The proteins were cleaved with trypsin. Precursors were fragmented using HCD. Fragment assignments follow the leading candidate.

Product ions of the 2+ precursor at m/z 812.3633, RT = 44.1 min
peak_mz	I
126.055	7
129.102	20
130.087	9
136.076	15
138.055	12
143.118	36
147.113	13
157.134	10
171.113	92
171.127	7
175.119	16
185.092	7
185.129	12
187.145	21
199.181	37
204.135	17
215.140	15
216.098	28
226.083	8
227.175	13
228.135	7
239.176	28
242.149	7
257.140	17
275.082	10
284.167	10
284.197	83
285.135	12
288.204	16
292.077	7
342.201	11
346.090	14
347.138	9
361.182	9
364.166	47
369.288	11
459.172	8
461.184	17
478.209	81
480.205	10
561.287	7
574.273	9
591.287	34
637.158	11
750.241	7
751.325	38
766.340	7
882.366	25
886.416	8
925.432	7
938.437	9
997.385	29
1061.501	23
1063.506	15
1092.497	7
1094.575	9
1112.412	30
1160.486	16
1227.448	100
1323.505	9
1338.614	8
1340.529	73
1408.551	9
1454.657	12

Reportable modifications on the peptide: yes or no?
Yes. Modification entry: carbamidomethylation on C9 and carbamidomethylation on C12.

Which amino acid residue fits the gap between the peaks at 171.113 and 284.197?
Gap: 113.084 | Match: leucine or isoleucine (L/I) | Residue mass: 113.084

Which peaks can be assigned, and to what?
147.113 y_1; 204.135 y_2; 364.166 y_3; 478.209 y_4; 591.287 y_5; 751.325 y_6; 882.366 y_7; 997.385 y_8; 1112.412 y_9; 1227.448 y_10; 1340.529 y_11; 171.113 b_2; 284.197 b_3; 129.102 y_1-H2O; 130.087 y_1-NH3; 347.138 y_3-NH3; 461.184 y_4-NH3; 574.273 y_5-NH3; 1323.505 y_11-NH3; 143.118 a_2; 157.134 internal AI-CO; 185.129 internal AI; 199.181 internal II-CO; 227.175 internal II; 228.135 internal IN; 275.082 internal NC(cam); 292.077 internal MC(cam); 342.201 internal IID; 346.090 internal DDD; 459.172 internal IDDD

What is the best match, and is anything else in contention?
- VAIIDDDMC(cam)INC(cam)GK (0.99)